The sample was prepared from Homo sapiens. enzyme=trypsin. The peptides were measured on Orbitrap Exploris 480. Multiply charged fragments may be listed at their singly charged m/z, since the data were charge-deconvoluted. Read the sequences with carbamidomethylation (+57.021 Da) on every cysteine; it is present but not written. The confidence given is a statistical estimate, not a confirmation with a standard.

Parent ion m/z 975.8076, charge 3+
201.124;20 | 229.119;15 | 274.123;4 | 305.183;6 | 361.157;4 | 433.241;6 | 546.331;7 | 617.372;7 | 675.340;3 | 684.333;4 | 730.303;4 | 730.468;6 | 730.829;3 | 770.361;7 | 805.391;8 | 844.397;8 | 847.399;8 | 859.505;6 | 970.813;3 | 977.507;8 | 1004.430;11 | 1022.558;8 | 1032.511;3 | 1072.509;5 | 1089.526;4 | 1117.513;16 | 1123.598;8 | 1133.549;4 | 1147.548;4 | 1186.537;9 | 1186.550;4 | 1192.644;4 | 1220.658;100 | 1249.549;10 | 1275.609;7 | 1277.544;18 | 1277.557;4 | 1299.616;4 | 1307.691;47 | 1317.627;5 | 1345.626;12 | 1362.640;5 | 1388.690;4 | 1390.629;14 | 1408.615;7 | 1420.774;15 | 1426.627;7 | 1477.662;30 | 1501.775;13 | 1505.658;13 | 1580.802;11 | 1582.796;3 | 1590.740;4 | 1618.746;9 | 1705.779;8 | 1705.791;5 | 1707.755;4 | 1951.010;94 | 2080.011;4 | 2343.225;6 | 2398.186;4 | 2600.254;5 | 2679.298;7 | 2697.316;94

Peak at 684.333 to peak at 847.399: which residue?
For a gap of 163.066, the match is tyrosine (Y), with residue mass 163.063.

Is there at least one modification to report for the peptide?
Modifications to report: none.

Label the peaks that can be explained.
1220.658 (y11); 2697.316 (y23); 1307.691 (y12); 1477.662 (a12); 201.124 (a2); 229.119 (b2); 1420.774 (y13); 1505.658 (b12); 1345.626 (b11); 1580.802 (y14); 1618.746 (b13); 844.397 (b14-H2O^2); 847.399 (b7); 1022.558 (y9); 1123.598 (y10); 1705.779 (b14); 2679.298 (y23-H2O); 617.372 (y6); 546.331 (y5); 305.183 (y3); 433.241 (y4); 1072.509 (b9); 1317.627 (a11); 2600.254 (y22); 274.123 (internal CL); 1590.740 (a13); 361.157 (internal CLS); 684.333 (b6); 2398.186 (y20); 675.340 (internal PTYELA)

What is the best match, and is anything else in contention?
VEPSDRYPQCLCLSPTYELALQTGK [99%]